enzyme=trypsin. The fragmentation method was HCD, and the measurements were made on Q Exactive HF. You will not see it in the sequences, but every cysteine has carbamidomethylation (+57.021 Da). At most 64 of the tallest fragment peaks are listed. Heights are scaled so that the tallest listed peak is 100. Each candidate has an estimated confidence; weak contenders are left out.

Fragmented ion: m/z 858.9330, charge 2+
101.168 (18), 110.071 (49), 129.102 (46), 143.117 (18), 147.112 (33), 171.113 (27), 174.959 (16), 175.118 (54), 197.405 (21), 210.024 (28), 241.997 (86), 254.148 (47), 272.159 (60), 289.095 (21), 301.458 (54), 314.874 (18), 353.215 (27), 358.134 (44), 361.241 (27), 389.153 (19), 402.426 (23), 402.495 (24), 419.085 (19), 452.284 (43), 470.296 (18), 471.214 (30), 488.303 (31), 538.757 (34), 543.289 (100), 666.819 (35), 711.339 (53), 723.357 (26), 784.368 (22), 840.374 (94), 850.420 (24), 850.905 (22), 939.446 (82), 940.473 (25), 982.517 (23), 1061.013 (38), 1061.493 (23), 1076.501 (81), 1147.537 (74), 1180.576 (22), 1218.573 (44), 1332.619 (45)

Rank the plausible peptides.
GITINAAHVEYSTANR
Match confidence: confident, 99%

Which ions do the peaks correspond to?
- imm H, 110.071
- a2, 143.117
- b2, 171.113
- y1, 175.118
- b3-H2O, 254.148
- b3, 272.159
- y9++, 538.757
- y12++, 666.819
- y6, 711.339
- y13++, 723.357
- y7, 840.374
- precursor-NH3++, 850.420
- y8, 939.446
- y9, 1076.501
- y10, 1147.537
- y11, 1218.573
- y12, 1332.619